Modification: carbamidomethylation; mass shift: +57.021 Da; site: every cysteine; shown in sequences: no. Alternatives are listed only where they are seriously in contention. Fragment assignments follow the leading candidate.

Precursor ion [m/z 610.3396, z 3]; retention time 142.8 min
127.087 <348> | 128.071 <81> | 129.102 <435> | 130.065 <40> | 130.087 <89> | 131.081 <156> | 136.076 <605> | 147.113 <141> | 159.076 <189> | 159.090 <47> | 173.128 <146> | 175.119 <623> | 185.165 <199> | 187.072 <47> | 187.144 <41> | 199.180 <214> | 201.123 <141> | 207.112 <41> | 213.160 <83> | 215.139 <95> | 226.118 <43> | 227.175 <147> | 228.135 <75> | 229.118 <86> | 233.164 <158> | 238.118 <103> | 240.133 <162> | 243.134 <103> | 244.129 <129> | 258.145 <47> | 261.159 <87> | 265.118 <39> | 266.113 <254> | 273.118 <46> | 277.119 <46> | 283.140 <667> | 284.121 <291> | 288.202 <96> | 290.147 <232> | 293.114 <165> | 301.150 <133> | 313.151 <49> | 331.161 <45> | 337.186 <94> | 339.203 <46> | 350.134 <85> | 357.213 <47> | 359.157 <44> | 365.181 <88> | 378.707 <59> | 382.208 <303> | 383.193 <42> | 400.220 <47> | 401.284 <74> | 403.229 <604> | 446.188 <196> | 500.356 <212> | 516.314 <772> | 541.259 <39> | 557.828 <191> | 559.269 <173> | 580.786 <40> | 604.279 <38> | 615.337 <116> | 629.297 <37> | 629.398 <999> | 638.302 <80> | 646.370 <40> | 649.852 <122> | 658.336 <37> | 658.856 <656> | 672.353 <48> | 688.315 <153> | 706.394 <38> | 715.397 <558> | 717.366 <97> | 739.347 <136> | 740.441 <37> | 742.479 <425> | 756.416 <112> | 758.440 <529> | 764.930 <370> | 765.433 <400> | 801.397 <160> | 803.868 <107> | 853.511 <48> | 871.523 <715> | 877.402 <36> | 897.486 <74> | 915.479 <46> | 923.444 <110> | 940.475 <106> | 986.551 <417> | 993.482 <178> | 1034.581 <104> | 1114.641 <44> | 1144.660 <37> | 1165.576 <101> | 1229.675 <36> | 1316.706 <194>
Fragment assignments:
175.12  y1
290.15  y2
403.23  y3
516.31  y4
629.40  y5
758.44  y6
871.52  y7
986.55  y8
1114.64  y9
557.83  y9^2
1229.68  y10
615.34  y10^2
1316.71  y11
658.86  y11^2
715.40  y12^2
764.93  y13^2
301.15  b2
400.22  b3
273.12  y2-NH3
853.51  y7-H2O
649.85  y11-H2O^2
706.39  y12-H2O^2
756.42  y13-NH3^2
283.14  b2-H2O
284.12  b2-NH3
382.21  b3-H2O
383.19  b3-NH3
940.48  b8-H2O
173.13  int(IS-CO)
185.17  int(VI-CO)
199.18  int(LL-CO)
201.12  int(IS)
213.16  int(VI)
215.14  int(LE-CO)
227.18  int(LL)
229.12  int(DL)
243.13  int(LE)
244.13  int(DK)
313.15  int(SDK-H2O)
331.16  int(SDK)
357.21  int(KDL)
359.16  int(DKD)
446.19  int(SDKD)
765.43  y13^2 M+1
Candidate: [+43.0058]-EKVISDKDLELLLDR
Chance of being right: 0.99
Monoisotopic mass: 1827.9942 Da | Intensity explained: 63% | Bond coverage: 13 of 14 | Source protein: Lymphoid-specific helicase (HELLS, Q9NRZ9) | Protein positions: 789-803 | Organism: Homo sapiens | Neutral mass: 1827.997 Da | Order not shown by the fragments: E1-K2

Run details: Source organism: Homo sapiens. Sample conditions: strain: LoVo. Proteolysis was carried out with trypsin. Peptide fragmentation: HCD.